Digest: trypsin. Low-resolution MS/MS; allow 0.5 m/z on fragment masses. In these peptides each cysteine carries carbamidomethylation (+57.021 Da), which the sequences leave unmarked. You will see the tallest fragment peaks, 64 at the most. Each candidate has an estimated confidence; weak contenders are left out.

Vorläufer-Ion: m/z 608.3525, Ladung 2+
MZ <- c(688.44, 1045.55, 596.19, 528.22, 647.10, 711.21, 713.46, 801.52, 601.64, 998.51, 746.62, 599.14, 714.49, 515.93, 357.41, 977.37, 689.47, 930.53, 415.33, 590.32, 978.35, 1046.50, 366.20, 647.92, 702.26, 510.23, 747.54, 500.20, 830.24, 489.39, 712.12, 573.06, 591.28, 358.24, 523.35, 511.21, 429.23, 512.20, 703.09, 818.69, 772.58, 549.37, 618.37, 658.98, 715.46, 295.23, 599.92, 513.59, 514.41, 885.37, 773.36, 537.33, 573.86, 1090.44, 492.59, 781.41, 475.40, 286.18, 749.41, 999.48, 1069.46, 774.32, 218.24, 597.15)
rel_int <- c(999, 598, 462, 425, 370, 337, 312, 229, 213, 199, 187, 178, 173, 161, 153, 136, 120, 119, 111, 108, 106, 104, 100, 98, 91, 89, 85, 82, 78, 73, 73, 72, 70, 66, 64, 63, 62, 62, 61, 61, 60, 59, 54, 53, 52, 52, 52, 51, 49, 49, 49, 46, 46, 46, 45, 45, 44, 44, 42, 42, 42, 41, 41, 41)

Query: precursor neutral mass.
1214.690 Da, calculated as (m/z − 1.00728) × 2.

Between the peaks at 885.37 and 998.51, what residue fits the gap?
gap=113.14; residue=leucine or isoleucine (L/I); residue mass=113.08

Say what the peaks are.
218.24 y2 +AK, 688.44 y6, 801.52 y7 +L, 930.53 y8 +E, 1045.55 y9 +D, 523.35 y9^2, 286.18 b3 +AVD, 415.33 b4 +E, 528.22 b5 +L, 885.37 b8 +PFL, 998.51 b9 +L, 1069.46 b10 +A, 510.23 b5-H2O, 500.20 a5, 599.14 parent-H2O^2, 689.47 y6+i, 999.48 b9+i, 1046.50 y9+i

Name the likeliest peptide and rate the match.
AVDELPFLLAK (prob. 99%)

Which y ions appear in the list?
y2, y6, y7, y8 and y9.